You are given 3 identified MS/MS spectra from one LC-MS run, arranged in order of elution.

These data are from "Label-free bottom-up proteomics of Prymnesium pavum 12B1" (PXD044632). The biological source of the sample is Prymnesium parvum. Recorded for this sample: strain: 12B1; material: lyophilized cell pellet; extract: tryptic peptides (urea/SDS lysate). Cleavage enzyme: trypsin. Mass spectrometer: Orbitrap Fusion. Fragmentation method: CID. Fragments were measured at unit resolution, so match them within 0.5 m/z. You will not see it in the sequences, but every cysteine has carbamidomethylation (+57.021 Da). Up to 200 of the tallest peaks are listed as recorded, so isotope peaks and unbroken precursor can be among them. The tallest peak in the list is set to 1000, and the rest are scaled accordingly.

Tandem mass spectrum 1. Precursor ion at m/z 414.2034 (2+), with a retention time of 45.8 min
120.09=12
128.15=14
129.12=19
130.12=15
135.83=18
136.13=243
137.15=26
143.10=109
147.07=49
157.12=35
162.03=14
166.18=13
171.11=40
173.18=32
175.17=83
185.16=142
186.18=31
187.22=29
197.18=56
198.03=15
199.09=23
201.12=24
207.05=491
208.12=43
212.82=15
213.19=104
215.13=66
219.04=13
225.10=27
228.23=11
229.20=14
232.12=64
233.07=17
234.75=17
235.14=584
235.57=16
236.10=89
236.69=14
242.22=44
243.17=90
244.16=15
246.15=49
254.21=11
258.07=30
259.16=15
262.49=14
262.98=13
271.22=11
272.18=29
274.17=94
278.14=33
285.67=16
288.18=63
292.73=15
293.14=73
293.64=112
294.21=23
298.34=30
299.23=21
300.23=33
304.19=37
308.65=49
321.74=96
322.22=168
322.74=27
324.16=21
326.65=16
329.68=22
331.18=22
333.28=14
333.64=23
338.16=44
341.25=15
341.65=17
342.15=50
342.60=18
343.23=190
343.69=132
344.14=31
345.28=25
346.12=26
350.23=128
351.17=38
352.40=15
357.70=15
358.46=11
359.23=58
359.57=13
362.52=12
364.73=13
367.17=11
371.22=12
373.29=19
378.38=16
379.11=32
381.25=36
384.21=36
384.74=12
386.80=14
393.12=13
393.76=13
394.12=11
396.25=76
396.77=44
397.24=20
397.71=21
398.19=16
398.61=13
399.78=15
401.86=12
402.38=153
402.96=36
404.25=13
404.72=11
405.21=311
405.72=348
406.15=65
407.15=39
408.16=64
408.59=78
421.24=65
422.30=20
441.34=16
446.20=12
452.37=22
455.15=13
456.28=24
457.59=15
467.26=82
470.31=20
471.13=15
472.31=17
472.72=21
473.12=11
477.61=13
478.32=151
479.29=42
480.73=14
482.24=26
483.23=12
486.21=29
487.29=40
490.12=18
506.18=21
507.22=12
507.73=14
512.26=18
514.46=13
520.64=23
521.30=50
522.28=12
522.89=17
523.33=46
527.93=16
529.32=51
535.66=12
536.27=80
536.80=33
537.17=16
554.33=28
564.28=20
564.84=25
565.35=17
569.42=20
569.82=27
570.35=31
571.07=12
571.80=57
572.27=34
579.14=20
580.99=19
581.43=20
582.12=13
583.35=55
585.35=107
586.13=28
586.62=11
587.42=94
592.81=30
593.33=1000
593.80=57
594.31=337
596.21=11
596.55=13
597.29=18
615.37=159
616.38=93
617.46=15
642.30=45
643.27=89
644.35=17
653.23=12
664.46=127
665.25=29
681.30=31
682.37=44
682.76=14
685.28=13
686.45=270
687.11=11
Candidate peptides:
1) YADGFVR (high)
Monoisotopic mass: 826.3974 Da; Error: -6.2 ppm; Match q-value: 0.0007; Order not shown by the fragments: none
Matched peaks:
175.17 → y1 +R
274.17 → y2 +V
421.24 → y3 +F
478.32 → y4 +G
593.33 → y5 +D
664.46 → y6 +A
235.14 → b2 +YA
350.23 → b3 +D
554.33 → b5 +GF
536.27 → b5-H2O
207.05 → a2
322.22 → a3
405.21 → p-H2O++
351.17 → b3 M+1
422.30 → y3 M+1
479.29 → y4 M+1

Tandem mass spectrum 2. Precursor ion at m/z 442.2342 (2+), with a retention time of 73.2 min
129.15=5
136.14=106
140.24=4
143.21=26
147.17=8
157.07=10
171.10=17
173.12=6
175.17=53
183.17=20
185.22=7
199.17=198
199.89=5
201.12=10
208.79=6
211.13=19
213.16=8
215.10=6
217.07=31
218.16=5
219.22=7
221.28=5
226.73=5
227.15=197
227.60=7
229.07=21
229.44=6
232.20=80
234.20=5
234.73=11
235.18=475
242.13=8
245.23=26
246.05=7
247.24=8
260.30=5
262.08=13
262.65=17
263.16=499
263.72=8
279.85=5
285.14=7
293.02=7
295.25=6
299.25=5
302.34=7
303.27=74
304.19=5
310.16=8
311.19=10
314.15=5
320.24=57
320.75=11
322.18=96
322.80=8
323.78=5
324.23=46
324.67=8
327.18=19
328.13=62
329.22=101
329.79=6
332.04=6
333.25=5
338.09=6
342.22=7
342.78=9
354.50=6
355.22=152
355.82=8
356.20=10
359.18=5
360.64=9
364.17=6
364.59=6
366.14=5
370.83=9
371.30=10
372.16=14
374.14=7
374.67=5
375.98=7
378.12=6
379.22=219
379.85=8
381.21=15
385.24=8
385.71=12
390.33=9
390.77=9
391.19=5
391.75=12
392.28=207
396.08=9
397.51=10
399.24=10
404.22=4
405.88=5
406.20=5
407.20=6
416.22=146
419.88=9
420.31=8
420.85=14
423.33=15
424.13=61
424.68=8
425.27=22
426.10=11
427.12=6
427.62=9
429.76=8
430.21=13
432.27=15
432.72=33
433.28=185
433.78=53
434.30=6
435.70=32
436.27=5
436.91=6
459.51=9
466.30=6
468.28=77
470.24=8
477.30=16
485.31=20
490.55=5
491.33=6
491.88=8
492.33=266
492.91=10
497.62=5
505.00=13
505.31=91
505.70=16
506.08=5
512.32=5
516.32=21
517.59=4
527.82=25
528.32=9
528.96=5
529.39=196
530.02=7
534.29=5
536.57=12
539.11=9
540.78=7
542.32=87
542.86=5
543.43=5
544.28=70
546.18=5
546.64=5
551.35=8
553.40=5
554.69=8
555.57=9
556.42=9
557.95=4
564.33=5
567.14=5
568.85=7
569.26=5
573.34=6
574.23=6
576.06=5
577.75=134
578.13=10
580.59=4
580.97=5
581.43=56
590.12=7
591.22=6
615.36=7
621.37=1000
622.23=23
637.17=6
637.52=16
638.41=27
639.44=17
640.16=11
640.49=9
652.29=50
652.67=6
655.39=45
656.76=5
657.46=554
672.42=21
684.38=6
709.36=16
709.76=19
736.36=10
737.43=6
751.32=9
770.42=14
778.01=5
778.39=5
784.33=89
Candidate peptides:
1) VYELFGR (high)
Monoisotopic mass: 882.4600 Da; Error: -6.9 ppm; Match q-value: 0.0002; Order not shown by the fragments: none
Matched peaks:
175.17 → y1 +R
232.20 → y2 +G
379.22 → y3 +F
492.33 → y4 +L
621.37 → y5 +E
784.33 → y6 +Y
263.16 → b2 +VY
392.28 → b3 +E
505.31 → b4 +L
652.29 → b5 +F
245.23 → b2-H2O
235.18 → a2
433.28 → p-H2O++
136.14 → imm(Y)
622.23 → y5 M+1

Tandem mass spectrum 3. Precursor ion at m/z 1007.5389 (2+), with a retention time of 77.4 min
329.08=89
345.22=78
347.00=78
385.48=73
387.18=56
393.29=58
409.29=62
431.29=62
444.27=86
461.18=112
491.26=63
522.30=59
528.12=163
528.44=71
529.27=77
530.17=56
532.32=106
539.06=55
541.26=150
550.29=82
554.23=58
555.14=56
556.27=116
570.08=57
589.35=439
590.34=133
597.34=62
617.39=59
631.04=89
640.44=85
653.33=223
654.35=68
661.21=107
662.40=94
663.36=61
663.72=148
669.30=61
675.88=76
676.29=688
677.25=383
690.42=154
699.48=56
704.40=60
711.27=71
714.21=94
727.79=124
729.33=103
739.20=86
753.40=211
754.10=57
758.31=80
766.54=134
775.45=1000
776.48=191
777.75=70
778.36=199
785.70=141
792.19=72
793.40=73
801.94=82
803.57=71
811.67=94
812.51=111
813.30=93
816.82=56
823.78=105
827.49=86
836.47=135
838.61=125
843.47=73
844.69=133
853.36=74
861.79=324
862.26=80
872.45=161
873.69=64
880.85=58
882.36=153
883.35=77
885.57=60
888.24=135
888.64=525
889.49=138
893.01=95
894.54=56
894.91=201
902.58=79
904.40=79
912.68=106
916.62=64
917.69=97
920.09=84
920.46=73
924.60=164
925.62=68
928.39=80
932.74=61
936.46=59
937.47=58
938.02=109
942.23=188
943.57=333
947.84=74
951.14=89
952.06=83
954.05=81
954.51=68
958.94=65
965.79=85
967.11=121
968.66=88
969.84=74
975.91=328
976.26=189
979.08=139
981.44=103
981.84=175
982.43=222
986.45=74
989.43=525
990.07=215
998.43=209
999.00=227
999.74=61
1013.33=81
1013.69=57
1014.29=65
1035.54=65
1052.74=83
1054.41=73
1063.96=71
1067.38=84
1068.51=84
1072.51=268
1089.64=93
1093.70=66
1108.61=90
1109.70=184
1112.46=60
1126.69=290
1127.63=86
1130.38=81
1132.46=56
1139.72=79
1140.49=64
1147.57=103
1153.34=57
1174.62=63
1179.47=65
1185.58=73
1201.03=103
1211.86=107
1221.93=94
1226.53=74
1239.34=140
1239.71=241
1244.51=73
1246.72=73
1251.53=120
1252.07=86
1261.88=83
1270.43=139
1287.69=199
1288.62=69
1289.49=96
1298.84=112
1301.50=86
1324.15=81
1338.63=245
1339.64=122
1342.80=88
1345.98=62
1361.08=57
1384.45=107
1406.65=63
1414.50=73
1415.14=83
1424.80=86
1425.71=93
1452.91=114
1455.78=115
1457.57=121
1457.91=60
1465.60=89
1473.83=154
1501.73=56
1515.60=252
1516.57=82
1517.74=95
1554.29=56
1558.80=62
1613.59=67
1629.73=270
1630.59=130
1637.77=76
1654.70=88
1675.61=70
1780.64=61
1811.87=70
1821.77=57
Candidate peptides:
1) LLVSQGESQAIIVSGPSGSGK (high)
Monoisotopic mass: 2013.0742 Da; Error: -5.5 ppm; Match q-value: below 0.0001; Order not shown by the fragments: L2-Q5, G6-E7, S8-Q9, A10-I11, P16-K21
Matched peaks:
532.32 → y6
589.35 → y7 +G
676.29 → y8 +S
775.45 → y9 +V
888.64 → y10 +I
1072.51 → y12 +AI
1287.69 → y14 +SQ
1473.83 → y16 +GE
951.14 → y20++
541.26 → b5
1126.69 → b11
1239.71 → b12 +I
1425.71 → b14 +VS
1455.78 → y16-H2O
1108.61 → b11-H2O
699.48 → a7
590.34 → y7 M+1
677.25 → y8 M+1
776.48 → y9 M+1
889.49 → y10 M+1
1127.63 → b11 M+1
1288.62 → y14 M+1